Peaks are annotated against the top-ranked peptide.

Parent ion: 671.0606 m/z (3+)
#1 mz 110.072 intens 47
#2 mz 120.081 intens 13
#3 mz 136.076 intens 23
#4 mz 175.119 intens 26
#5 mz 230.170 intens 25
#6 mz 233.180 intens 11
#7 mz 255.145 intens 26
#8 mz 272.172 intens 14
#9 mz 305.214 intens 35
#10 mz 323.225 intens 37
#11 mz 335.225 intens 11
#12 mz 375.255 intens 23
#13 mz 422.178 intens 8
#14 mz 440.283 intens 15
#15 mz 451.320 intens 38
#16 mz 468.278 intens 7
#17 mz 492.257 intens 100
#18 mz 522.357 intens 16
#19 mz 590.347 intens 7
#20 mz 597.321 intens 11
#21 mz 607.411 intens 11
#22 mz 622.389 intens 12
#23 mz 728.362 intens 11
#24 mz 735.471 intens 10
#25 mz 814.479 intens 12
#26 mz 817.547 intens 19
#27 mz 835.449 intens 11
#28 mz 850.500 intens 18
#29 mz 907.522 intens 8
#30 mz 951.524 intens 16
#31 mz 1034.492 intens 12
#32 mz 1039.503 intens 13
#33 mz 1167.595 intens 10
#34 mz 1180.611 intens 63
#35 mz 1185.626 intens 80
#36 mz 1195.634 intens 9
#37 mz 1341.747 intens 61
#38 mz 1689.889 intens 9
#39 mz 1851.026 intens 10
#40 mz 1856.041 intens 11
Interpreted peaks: 305.214 -> tag ion, 451.320 -> y1, 522.357 -> y2, 590.347 -> b3, 735.471 -> y4, 835.449 -> b6
Plausible peptides:
1. [+304.2071]-DAVSTGLTGAVNVAK[+304.2071]: high
PTMs: a TMTpro tag on the N-terminus and a TMTpro tag on K15
Calculated mass: 2010.1607 Da
Mass error: -0.3 ppm
Cleavages seen: 5 of 14
Protein: Perilipin-4 (PLIN4, Q96Q06)
Residues: 500-514
Measured neutral mass: 2010.160 Da
Stretches of unproven order: D1-V3, S4-G6, L7-V11, N12-V13

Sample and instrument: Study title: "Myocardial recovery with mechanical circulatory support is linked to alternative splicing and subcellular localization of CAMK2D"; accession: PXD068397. organism=Homo sapiens. Protease used: trypsin. Source instrument: Q Exactive HF-X. Processing: isotope clusters collapsed and converted to charge 1; other peaks left as measured.